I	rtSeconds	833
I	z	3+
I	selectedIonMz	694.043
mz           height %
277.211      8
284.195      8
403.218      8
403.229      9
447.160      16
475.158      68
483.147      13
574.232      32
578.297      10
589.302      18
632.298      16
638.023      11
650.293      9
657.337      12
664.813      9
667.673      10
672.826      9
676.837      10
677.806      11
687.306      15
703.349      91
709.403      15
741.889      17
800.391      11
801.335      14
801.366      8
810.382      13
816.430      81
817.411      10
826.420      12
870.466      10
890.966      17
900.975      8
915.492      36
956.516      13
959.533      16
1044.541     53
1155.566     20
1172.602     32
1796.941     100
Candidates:
* [Carbamidomethyl]-ILGSGIYSSSVLHGMVFKK (prob. 35%)
Neutral mass: 2079.107 Da
Fragment annotation: 284.20 -> b2; 709.40 -> y6; 741.89 -> y13 2+; 870.47 -> y16 2+; 959.53 -> y8; 1796.94 -> y17

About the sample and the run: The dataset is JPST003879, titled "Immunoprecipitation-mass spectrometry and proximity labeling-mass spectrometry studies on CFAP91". Origin (species): Mus musculus. Conditions of this sample: method: nanoLC-MS/MS, timsTOF Pro. The peptides come from proteins digested with trypsin.